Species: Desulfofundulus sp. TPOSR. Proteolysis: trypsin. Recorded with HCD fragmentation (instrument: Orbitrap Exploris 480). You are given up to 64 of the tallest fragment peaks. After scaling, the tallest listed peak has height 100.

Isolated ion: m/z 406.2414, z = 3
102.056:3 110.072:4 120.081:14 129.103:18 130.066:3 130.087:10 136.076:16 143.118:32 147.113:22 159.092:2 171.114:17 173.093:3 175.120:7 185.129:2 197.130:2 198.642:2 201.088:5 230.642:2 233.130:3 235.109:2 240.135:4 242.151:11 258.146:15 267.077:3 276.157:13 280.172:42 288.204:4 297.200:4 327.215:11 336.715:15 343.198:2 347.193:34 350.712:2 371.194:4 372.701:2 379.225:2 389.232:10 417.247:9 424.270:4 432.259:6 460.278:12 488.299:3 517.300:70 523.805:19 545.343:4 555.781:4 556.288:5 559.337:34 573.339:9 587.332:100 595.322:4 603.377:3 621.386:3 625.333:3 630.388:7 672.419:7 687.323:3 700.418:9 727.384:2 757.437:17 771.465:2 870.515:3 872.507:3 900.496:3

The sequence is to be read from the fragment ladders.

Converting the precursor at m/z 406.2414 (3+) to neutral mass gives 1215.702 Da.

y ions: C-terminus first, starting mass water plus a proton (19.018):
y1 147.113: +128.095 = K
y2 276.157: +129.044 = E
y3 347.193: +71.036 = A
y4 460.278: +113.085 = L/I
y5 517.300: +57.022 = G
y6 630.388: +113.088 = L/I
Delta (MH+ - last y): 586.32 = a gap of unknown composition

Reading from the N-terminal end, the b series starts at a proton (1.007):
b2 171.114: +170.107 = maybe A + V, or G + L/I; order not shown
b3 327.215: +156.101 = R
b4 424.270: +97.055 = P
b5 587.332: +163.062 = Y
b6 700.418: +113.086 = L/I
b7 757.437: +57.019 = G
b8 870.515: +113.078 = L/I
End of the b ladder to MH+ - H2O: 328.18 = a gap of unknown composition

These steps get as far as {170.107}RPYLGLAEK, leaving the gaps open. I and L are not distinguished.

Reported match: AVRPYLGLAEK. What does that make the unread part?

AV weighs 170.106, for the gap of 170.107.
Calculated mass 1215.698 Da; observed 1215.702 Da.

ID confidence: 99%
Fragment ions:
587.33 b5
517.30 y5
559.34 a5
347.19 y3
143.12 a2
147.11 y1
523.81 y9(2+)
129.10 y1-H2O
757.44 b7
171.11 b2
136.08 immonium Y
258.15 y2-H2O
276.16 y2
460.28 y4
242.15 int. GLA
327.22 b3
130.09 y1-NH3
573.34 y10(2+)
700.42 b6
630.39 y6
672.42 a6
201.09 int. AE
424.27 b4
371.19 int. GLAE
130.07 y2-NH3(2+)
102.06 immonium E
173.09 int. AE-CO
870.52 b8
350.71 b6(2+)
379.23 b7(2+)
185.13 int. LA
230.64 y4(2+)